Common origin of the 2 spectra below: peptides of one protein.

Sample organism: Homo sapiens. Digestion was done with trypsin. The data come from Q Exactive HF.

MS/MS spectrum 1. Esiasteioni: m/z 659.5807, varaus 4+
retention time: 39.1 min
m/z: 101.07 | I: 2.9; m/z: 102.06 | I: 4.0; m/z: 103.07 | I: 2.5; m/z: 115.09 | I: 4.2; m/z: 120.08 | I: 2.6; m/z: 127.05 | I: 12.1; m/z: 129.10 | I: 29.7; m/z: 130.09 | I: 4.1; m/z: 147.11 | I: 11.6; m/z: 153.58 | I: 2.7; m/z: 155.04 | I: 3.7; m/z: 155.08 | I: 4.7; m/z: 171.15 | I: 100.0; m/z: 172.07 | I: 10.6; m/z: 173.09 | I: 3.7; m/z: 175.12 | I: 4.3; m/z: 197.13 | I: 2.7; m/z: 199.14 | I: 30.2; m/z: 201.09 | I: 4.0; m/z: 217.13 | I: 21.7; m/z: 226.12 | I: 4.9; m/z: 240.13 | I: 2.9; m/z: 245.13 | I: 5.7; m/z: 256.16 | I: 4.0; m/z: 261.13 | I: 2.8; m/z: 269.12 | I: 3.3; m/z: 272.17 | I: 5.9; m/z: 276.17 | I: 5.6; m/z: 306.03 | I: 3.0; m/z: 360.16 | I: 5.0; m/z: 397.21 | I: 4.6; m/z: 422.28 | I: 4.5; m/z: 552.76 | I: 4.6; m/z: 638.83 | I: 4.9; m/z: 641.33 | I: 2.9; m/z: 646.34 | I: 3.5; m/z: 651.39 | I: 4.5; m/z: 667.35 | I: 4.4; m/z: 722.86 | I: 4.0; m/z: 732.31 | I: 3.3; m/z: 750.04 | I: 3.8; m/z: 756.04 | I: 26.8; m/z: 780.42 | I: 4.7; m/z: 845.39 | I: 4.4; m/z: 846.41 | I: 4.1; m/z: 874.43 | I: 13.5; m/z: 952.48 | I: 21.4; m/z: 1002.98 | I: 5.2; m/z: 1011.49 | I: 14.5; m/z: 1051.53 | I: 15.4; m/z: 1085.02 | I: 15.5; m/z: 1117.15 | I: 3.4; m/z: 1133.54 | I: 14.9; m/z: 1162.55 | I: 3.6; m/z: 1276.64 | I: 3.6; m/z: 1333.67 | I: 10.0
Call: VVGNPFDSKTEQGPQVD[Carbamidomethyl]ETQFKK (confidence 85%)
Ions assigned:
171.15: a2
199.14: b2
129.10: y1-H2O
756.04: y19³⁺
217.13: int(PF-CO)
952.48: y7
1085.02: y18²⁺
1051.53: y8
1133.54: y19²⁺
1011.49: y17²⁺
147.11: y1
172.07: int(GN)
1333.67: y11
245.13: int(PF)
276.17: int(FK)
1002.98: y17-NH3²⁺
360.16: int(PFD)
226.12: int(PQ)
638.83: y10²⁺
155.08: int(GP)
780.42: y6
422.28: y3
651.39: y5
667.35: y11²⁺
130.09: y1-NH3
846.41: y14²⁺
256.16: b3
102.06: E immonium
722.86: y12-NH3²⁺
1276.64: y10
269.12: int(GNP)
101.07: Q immonium
120.08: F immonium

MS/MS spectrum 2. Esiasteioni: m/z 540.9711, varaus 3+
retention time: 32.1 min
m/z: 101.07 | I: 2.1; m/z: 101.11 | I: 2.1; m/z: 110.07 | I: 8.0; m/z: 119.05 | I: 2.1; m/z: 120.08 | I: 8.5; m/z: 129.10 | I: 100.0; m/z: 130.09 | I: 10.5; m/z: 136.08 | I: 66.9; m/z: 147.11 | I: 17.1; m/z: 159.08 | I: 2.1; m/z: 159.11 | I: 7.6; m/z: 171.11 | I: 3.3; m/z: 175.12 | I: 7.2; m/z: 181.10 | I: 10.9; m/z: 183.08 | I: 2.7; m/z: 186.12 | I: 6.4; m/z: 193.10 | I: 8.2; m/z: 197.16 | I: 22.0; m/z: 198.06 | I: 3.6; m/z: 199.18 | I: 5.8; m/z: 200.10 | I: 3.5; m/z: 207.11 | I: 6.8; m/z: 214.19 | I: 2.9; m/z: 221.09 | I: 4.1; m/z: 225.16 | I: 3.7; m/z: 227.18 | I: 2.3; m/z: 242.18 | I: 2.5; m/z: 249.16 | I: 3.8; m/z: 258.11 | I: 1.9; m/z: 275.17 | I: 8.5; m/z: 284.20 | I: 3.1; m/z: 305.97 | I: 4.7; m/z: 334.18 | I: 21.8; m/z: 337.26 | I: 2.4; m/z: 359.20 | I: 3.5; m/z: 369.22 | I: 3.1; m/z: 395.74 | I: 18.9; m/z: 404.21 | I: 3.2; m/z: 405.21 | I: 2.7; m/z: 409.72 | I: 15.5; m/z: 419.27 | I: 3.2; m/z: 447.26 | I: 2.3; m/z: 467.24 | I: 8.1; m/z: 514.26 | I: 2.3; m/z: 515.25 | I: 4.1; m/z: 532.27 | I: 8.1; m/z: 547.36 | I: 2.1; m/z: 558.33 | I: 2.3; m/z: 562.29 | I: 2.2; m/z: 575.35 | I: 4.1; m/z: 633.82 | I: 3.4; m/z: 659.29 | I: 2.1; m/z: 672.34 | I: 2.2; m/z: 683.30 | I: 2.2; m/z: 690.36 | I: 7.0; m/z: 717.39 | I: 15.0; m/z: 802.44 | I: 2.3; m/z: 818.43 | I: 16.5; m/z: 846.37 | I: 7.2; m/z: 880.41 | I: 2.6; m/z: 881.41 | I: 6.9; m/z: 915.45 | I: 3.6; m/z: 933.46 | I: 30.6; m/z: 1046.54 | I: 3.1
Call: KILGYIN[Deamidated]TGKQEGAK (confidence 99%)
Ions assigned:
129.10: y1-H2O
136.08: Y immonium
933.46: y9
334.18: int(LGY)
147.11: y1
818.43: y8
409.72: y8²⁺
717.39: y7
130.09: y1-NH3
275.17: y3
193.10: int(GY-CO)
467.24: y9²⁺
532.27: y5
690.36: y13²⁺
186.12: int(GK)
199.18: int(IL-CO)
515.25: y5-NH3
575.35: b5
221.09: int(GY)
225.16: b2-NH3
915.45: y9-H2O
359.20: y7²⁺
633.82: y12²⁺
171.11: int(LG)
404.21: y4
284.20: int(ILG)
1046.54: y10
214.19: a2
242.18: b2
337.26: b3-H2O
558.33: b5-NH3
514.26: y5-H2O
227.18: int(IL)
547.36: a5
159.08: int(TG)
101.11: a1
101.07: Q immonium
258.11: int(QE)

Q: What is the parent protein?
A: Aldehyde dehydrogenase, mitochondrial (ALDH2, P05091).

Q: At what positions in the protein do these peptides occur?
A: VVGNPFDSKTEQGPQVDETQFKK (347-369), KILGYINTGKQEGAK (369-383).

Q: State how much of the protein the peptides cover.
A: They account for 37 of the protein's 517 residues (7%).